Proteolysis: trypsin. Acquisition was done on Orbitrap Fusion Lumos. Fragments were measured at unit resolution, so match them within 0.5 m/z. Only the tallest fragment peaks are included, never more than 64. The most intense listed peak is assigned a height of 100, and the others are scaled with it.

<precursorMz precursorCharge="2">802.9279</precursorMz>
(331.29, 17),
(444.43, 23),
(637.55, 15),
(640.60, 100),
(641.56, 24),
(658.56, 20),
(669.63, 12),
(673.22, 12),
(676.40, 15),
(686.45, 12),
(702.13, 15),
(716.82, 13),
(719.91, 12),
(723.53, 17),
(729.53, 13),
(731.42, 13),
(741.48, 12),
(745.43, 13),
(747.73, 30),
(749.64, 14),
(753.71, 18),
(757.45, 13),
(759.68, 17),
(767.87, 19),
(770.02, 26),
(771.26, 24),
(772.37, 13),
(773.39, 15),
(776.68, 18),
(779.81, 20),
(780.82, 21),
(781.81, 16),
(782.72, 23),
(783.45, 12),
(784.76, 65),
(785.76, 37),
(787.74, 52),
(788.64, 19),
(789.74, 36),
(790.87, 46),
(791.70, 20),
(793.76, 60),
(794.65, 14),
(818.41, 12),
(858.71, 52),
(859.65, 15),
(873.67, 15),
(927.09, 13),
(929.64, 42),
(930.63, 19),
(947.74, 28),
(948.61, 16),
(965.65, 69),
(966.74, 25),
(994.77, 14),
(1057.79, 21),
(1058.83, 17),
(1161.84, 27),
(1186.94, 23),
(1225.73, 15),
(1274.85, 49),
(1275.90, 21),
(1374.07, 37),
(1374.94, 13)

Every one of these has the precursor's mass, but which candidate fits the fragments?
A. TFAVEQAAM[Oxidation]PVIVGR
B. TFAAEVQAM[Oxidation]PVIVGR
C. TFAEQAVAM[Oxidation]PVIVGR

Answer: A
Matched b and y ions by option: 15 for A, 11 for B and 11 for C.

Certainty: high
Fragment assignments: 640.60: y6 | 965.65: b9 | 793.76: prec-H2O²⁺ | 858.71: y8 | 787.74: y7 | 1274.85: b12 | 929.64: y9 | 1374.07: b13 | 747.73: b7 | 947.74: b9-H2O | 1161.84: b11 | 966.74: b9 isotope | 641.56: y6 isotope | 1186.94: y11 | 444.43: y4 | 1275.90: b12 isotope | 1057.79: y10 | 658.56: b6-H2O | 788.64: y7 isotope | 930.63: y9 isotope | 1058.83: y10 isotope | 331.29: y3 | 676.40: b6 | 859.65: y8 isotope | 1374.94: b13 isotope | 729.53: b7-H2O | 818.41: b8